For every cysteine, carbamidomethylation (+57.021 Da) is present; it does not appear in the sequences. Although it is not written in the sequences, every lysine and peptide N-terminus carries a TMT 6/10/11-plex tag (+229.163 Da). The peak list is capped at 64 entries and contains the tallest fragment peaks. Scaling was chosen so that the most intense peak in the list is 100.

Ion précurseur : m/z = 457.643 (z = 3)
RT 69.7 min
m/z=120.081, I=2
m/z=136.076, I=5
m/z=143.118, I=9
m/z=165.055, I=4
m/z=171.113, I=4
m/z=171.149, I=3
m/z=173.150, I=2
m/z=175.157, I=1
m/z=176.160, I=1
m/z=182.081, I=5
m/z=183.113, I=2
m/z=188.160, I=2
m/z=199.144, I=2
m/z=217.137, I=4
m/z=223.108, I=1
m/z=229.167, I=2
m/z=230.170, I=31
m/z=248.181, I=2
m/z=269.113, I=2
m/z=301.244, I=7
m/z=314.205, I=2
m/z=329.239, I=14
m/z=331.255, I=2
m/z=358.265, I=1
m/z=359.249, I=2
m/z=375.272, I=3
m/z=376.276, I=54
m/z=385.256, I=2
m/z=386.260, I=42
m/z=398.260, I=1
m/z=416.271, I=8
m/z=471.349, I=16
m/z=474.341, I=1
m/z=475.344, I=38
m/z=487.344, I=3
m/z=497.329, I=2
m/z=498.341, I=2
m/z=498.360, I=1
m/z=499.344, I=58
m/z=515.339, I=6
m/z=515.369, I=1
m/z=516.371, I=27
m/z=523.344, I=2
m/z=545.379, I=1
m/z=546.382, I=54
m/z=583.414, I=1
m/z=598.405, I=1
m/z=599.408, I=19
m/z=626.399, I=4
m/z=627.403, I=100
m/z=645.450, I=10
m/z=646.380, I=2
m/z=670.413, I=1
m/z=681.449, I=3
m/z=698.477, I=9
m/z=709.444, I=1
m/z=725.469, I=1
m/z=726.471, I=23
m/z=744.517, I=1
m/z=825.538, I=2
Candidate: VGLQVVAVK (0.99)
Share of listed intensity explained: 82%; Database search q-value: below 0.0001; Organism: Mus musculus; Observed mass: 1369.907 Da; Order taken from the database: none
Annotation:
143.118,internal GL-CO
171.113,internal GL
171.149,internal VV-CO
199.144,internal VV
230.170,whole tag
301.244,a1
329.239,b1
358.265,a2
359.249,y1-NH3
376.276,y1
386.260,b2
471.349,a3
475.344,y2
499.344,b3
546.382,y3
599.408,a4
627.403,b4
645.450,y4
698.477,a5
709.444,b5-NH3
726.471,b5
744.517,y5
825.538,b6

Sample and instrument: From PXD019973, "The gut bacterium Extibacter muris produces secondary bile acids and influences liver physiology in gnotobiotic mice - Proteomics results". Organism of origin: Mus musculus. Sample conditions: material: liver. Digestion: trypsin. Data were collected on Q Exactive HF.